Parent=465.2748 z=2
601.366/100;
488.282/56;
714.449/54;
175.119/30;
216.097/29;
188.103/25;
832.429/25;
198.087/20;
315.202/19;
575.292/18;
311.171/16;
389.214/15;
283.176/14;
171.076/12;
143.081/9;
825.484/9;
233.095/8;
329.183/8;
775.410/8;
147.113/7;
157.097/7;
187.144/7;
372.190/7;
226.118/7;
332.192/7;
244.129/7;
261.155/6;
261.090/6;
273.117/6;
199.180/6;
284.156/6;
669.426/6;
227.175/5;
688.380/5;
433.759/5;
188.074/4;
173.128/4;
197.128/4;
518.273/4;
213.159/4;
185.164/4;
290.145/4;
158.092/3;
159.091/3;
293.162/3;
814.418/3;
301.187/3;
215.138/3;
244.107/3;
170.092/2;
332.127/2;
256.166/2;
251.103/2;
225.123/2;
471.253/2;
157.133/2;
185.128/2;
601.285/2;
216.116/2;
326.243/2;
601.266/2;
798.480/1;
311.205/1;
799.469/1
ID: NTIIVVDR
How sure: 0.99
Chemical formula: C40H72N12O13 | Precursor error: +0.9 ppm | Cleavages seen: 6 of 7 | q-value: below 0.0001 | Species: Bdellovibrio bacteriovorus | Observed mass: 928.535 Da | Order taken from the database: N1-T2
Identified fragments: [(158.09, "y1-NH3"), (175.12, "y1"), (185.16, "int. IV-CO"), (187.14, "int. TI-CO"), (188.10, "a2"), (197.13, "int. TI-H2O"), (198.09, "b2-H2O"), (199.18, "int. II-CO"), (213.16, "int. IV"), (215.14, "int. TI"), (216.10, "b2"), (227.18, "int. II"), (273.12, "y2-NH3"), (290.15, "y2"), (301.19, "y5^2+"), (311.17, "b3-H2O"), (326.24, "int. IIV"), (329.18, "b3"), (372.19, "y3-NH3"), (389.21, "y3"), (471.25, "y4-NH3"), (488.28, "y4"), (601.37, "y5"), (714.45, "y6"), (798.48, "y7-NH3")]
Further peaks fit a co-eluting peptide: VGSLGWANK, charge 2, m/z 466.25; its peaks: y1 147.11, b2 157.10, b3 244.13, y2 261.16, y3 332.19, y4 518.27, y5 575.29, y6 688.38, y7 775.41, y8 832.43

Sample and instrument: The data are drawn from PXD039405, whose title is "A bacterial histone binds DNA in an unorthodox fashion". Proteolysis: trypsin. Ion dissociation was performed by HCD.